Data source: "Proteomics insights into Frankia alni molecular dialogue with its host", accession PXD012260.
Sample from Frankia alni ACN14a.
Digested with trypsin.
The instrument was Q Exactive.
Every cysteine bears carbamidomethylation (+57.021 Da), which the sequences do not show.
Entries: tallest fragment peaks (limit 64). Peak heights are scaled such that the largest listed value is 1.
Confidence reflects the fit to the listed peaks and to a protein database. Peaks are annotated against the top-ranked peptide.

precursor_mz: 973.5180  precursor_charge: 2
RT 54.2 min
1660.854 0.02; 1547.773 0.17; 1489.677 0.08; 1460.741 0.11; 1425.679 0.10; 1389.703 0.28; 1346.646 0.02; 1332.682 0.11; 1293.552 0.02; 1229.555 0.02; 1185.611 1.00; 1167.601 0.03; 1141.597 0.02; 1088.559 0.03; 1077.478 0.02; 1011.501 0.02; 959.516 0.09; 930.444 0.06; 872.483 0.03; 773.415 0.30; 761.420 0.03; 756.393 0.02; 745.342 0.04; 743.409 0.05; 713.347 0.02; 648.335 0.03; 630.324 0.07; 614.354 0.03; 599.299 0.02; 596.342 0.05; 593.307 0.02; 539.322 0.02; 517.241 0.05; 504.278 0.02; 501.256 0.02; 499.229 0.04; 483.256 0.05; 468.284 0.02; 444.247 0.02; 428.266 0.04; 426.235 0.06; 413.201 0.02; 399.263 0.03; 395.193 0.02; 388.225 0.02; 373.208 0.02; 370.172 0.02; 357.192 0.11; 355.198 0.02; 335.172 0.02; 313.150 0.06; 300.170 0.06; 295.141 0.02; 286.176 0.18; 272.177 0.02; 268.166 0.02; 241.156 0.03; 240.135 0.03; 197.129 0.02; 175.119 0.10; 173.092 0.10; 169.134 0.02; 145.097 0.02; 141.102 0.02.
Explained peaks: a2+ at 145.097; internal VP-CO at 169.134; b2+ at 173.092; y1+ at 175.119; internal VP at 197.129; b3-H2O+ at 268.166; b3+ at 286.176; internal SVPA at 355.198; b4+ at 399.263; internal PESV at 413.201; b5-H2O+ at 468.284; y4+ at 504.278; b6-H2O+ at 539.322; y11++ at 593.307; b7-H2O+ at 596.342; b7+ at 614.354; b8-H2O+ at 743.409; y7-NH3+ at 756.393; b8+ at 761.420; y7+ at 773.415; y8+ at 872.483; y9+ at 959.516; y10+ at 1088.559; y11-H2O+ at 1167.601; y11+ at 1185.611; y12+ at 1332.682; y13+ at 1389.703; y14+ at 1460.741; y15+ at 1547.773; y16+ at 1660.854
Top candidate: TALLSAGFPESVPATTIDR - very high
Modified residues: none; Theoretical neutral mass: 1945.0157 Da; Precursor mass error: +3.0 ppm; Matched intensity: 70%; Cleavages seen: 13 of 18; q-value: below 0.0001; Protein: 3-ketoacyl-CoA thiolase (Thiolase I, acetyl-CoA transferase) (fadA, Q0RG14); Protein positions: 71-89; Species: Frankia alni; Observed mass: 1945.021 Da; Residues the ladder does not order: T1-A2, P13-T15, T16-D18